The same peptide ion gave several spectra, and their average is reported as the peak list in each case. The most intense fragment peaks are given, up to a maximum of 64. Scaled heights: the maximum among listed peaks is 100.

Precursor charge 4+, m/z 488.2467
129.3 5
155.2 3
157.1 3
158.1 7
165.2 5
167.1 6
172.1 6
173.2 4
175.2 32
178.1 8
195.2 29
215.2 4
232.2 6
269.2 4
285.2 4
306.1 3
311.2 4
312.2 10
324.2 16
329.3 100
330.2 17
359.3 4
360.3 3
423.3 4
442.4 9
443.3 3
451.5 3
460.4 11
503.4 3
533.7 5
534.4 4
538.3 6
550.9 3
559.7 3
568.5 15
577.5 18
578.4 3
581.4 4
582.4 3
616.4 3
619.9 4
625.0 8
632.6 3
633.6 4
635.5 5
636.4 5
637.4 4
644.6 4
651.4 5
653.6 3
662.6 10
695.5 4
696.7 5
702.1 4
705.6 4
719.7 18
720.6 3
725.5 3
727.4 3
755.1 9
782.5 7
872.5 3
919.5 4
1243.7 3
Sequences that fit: {"GHEVDIMHFSIGNAIPGR": "high"}
Mods: none
Elemental formula: C85H132N26O25S
Theoretical neutral mass: 1948.9578 Da
Intensity explained: 69%
Cleavages seen: 14 of 17
Order taken from the database: G1-H2, F9-S10, I11-G12
Peak identities: 175.2 -> y1, 232.2 -> y2, 329.3 -> y3, 165.2 -> y3^2+, 442.4 -> y4, 195.2 -> b2, 324.2 -> b3, 423.3 -> b4, 538.3 -> b5, 651.4 -> b6, 782.5 -> b7, 919.5 -> b8, 460.4 -> b8^2+, 577.5 -> b10^2+, 662.6 -> b12^2+, 719.7 -> b13^2+, 755.1 -> b14^2+, 157.1 -> y1-18, 158.1 -> y1-17, 215.2 -> y2-17, 311.2 -> y3-18, 312.2 -> y3-17, 178.1 -> b2-17, 306.1 -> b3-18, 568.5 -> b10-18^2+, 167.1 -> a2, 443.3 -> y4 isotope

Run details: Sample species: Zea mays. The fragments were produced by HCD. Low-resolution MS/MS; allow 0.5 m/z on fragment masses.